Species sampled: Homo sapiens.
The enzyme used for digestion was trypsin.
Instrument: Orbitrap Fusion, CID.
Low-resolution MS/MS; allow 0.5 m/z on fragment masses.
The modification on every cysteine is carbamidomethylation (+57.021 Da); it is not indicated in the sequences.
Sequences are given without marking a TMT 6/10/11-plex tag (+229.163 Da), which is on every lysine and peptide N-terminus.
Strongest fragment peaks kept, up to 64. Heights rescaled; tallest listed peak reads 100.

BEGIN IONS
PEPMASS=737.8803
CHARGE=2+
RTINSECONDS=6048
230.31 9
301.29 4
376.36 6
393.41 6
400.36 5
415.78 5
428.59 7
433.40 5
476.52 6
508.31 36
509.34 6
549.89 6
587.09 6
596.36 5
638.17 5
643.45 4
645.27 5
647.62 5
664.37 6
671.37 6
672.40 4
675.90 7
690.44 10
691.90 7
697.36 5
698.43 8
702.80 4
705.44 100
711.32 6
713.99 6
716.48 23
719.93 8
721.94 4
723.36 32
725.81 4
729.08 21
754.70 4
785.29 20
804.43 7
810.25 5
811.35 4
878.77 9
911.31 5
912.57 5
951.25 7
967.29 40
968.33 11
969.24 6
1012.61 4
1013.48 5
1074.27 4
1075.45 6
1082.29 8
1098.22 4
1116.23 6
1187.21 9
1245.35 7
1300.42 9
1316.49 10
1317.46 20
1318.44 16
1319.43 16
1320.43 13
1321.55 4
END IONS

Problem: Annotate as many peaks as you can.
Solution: y6 (690.44); y7 +N (804.43); y8 +Y (967.29); y9 +D (1082.29); b2 +YD (508.31); b3 +Y (671.37); b4 +N (785.29); b7 +PSF (1116.23); b8 +A (1187.21); b9 +I (1300.42); b6-H2O (951.25); p-H2O++ (729.08); b2 13C (509.34); y8 13C (968.33)

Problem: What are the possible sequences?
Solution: YDYNPSFAIR
Chance of being right: 0.99

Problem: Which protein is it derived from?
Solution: 5'-nucleotidase domain-containing protein 2 (NT5DC2, Q9H857), residues 110 to 119.

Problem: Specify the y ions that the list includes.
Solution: y6, y7, y8 and y9.

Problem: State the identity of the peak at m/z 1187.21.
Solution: m/z 1187.21: b8, the first 8 residues (YDYNPSFA), charge 1+.

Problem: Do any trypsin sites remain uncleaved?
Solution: It has none.